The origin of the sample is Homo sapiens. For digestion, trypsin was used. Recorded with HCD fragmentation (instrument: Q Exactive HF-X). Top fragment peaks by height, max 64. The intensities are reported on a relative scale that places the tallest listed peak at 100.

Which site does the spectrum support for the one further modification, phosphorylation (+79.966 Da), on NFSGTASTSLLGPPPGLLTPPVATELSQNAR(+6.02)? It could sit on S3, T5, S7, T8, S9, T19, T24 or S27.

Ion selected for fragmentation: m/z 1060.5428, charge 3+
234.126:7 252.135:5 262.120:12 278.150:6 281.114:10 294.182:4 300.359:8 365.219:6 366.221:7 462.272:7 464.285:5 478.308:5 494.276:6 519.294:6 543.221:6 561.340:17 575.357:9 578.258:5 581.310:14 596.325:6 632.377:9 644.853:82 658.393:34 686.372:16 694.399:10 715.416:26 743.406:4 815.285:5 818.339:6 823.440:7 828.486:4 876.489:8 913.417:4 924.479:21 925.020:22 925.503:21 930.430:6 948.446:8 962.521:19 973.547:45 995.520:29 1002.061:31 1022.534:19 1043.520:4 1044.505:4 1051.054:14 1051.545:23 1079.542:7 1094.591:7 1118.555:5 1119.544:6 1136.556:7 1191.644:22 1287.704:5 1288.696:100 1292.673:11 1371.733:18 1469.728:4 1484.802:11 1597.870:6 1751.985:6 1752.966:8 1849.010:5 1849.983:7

With the modification on T19 there is a fit to y(12) 2+ at 644.853, y(9) at 995.520 and y(12) at 1288.696; with it on T24 there is not. Localization to T19 is in line with y(12) 2+ at 644.853, y(9) at 995.520 and y(12) at 1288.696; localization to S27 is not. Take y(19) 2+ at 1022.534, y(20) 2+ at 1051.054 and b(11) at 1079.542: this evidence fits T19 and not S9. It sits on T19: NFSGTASTSLLGPPPGLLT(+79.97)PPVATELSQNAR(+6.02).

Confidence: 99%
Peak labels: [(366.221, "y(3)"), (494.276, "y(4)"), (581.310, "y(5)"), (694.399, "y(6)"), (823.440, "y(7)"), (924.479, "y(8)"), (995.520, "y(9)"), (1094.591, "y(10)"), (1191.644, "y(11)"), (596.325, "y(11) 2+"), (1288.696, "y(12)"), (644.853, "y(12) 2+"), (1469.728, "y(13)"), (1022.534, "y(19) 2+"), (1051.054, "y(20) 2+"), (262.120, "b(2)"), (578.258, "b(6)"), (1079.542, "b(11)"), (1136.556, "b(12)"), (1371.733, "y(13)-H3PO4"), (686.372, "y(13)-H3PO4 2+"), (1484.802, "y(14)-H3PO4"), (1751.985, "y(17)-H3PO4"), (876.489, "y(17)-H3PO4 2+"), (1849.010, "y(18)-H3PO4"), (925.020, "y(18)-H3PO4 2+"), (973.547, "y(19)-H3PO4 2+"), (1002.061, "y(20)-H3PO4 2+"), (1292.673, "y(25)-H2O 2+"), (948.446, "b(10)-H2O"), (1118.555, "b(12)-H2O"), (1119.544, "b(12)-NH3"), (234.126, "a(2)"), (1051.545, "a(11)"), (252.135, "internal-GPP"), (294.182, "internal-PPV"), (365.219, "internal-LGPP"), (462.272, "internal-PPPGL"), (575.357, "internal-PPPGLL")]